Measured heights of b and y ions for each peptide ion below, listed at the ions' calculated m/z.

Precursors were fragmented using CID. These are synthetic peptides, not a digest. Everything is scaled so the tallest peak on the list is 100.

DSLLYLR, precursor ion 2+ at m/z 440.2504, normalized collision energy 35
175.119 [29][y1]  203.066 [15][b2]  282.679 [3][y4(2+)]  288.203 [24][y2]  316.150 [29][b3]
339.221 [27][y5(2+)]  382.737 [11][y6(2+)]  429.234 [55][b4]  451.266 [99][y3]  564.350 [100][y4]
592.298 [10][b5]  677.434 [36][y5]  705.382 [9][b6]

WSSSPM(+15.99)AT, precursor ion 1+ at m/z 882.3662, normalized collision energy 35
338.138 [2][y3]  435.191 [100][y4]  448.183 [1][b4]  522.223 [12][y5]  545.235 [2][b5]
609.255 [13][y6]  692.271 [9][b6]  696.287 [3][y7]  763.308 [32][b7]

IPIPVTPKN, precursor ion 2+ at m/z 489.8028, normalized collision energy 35
211.144 [31][b2]  230.132 [1][y4(2+)]  261.156 [4][y2]  324.228 [34][b3]  328.192 [15][y6(2+)]
358.208 [18][y3]  384.734 [20][y7(2+)]  421.281 [3][b4]  423.776 [7][b8(2+)]  433.261 [46][y8(2+)]
459.256 [10][y4]  520.349 [7][b5]  558.325 [2][y5]  621.397 [9][b6]  655.377 [100][y6]
718.450 [2][b7]  768.461 [14][y7]  846.545 [11][b8]  865.514 [4][y8]

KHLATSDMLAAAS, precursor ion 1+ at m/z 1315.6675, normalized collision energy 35
551.330 [1][b5]  638.362 [1][b6]  753.389 [7][b7]  866.392 [3][y9]  884.429 [7][b8]
997.514 [26][b9]  1050.514 [6][y11]  1068.551 [41][b10]  1139.588 [63][b11]  1187.573 [15][y12]
1210.625 [100][b12]

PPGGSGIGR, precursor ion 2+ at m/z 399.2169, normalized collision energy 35
175.119 [1][y1]  195.113 [2][b2]  350.690 [100][y8(2+)]  453.209 [1][b6]  489.278 [2][y5]
546.299 [3][y6]  566.293 [2][b7]  603.321 [14][y7]  700.374 [24][y8]